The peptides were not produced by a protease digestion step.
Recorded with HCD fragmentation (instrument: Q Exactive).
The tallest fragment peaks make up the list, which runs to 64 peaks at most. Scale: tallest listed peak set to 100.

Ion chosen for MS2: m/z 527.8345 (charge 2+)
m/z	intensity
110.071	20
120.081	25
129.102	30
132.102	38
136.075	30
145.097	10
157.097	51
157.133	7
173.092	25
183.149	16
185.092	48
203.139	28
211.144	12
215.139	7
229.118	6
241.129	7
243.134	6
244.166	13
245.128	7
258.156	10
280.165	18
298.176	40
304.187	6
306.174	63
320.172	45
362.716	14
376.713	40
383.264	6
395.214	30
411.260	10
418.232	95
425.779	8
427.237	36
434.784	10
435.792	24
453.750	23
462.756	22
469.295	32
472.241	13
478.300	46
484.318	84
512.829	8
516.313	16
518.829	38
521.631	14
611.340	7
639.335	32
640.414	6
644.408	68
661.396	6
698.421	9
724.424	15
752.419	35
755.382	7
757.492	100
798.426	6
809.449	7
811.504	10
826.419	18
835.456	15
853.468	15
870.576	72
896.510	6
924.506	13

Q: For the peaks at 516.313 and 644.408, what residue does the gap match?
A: Peak-to-peak difference 128.095; matches lysine (K), residue mass 128.095.

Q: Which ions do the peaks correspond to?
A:
a2: 157.097
b2: 185.092
y2-H2O: 229.118
b3-H2O: 280.165
b3: 298.176
a4: 383.264
b4: 411.260
y7++: 435.792
b8++: 469.295
y8++: 484.318
y4: 516.313
prec-H2O++: 518.829
y5: 644.408
y6: 757.492
y7: 870.576

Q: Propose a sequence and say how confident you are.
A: SPLLKRLEV - 0.99

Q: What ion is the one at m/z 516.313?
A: m/z 516.313 corresponds to y4, i.e. the last 4 residues (RLEV), charge 1+.